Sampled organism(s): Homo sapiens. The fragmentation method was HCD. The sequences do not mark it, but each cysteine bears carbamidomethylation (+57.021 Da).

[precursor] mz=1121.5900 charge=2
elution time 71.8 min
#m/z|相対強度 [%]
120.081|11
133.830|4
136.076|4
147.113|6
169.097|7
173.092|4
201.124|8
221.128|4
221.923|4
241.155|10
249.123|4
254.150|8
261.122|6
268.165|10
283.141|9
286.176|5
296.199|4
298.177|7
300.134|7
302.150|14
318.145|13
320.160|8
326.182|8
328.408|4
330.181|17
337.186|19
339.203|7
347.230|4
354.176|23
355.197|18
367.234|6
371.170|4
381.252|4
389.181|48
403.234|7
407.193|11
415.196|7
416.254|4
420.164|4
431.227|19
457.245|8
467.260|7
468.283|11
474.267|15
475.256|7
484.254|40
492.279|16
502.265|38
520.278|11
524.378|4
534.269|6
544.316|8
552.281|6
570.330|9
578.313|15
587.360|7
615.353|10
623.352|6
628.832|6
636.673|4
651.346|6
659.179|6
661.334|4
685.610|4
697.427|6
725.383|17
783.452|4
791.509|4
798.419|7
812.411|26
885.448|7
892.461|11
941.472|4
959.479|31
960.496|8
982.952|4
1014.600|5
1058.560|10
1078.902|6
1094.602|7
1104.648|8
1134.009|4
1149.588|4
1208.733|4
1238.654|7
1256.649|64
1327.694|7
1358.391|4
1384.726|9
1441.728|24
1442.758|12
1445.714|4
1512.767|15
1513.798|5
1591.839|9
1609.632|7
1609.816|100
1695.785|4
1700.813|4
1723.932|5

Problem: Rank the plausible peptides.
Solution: ATFSLLPAGGAPTVFSFGSSSLK
Estimated confidence: 99%

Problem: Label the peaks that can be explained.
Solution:
y1 147.113
y3 347.230
y6 578.313
y7 725.383
y8 812.411
y9 959.479
y10 1058.560
y12 1256.649
y12^2 628.832
y13 1327.694
y14 1384.726
y15 1441.728
y16 1512.767
y17 1609.816
b2 173.092
b3 320.160
b4 407.193
b5 520.278
y4-H2O 416.254
y9-H2O 941.472
y12-H2O 1238.654
b3-H2O 302.150
b4-H2O 389.181
b5-H2O 502.265
b6-H2O 615.353
b8-H2O 783.452
a5 492.279
PA internal 169.097
SL internal 201.124
TF-CO internal 221.128
TF internal 249.123
PAGG internal 283.141
PTV internal 298.177
LPAG internal 339.203
PAGGA internal 354.176
immonium F 120.081

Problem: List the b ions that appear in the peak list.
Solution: b2, b3, b4 and b5.

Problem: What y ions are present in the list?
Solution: y1, y3, y6, y7, y8, y9, y10, y12, y13, y14, y15, y16 and y17.

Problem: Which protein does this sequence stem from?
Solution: Nuclear pore complex protein Nup214 (NUP214, P35658), residues 468 to 490.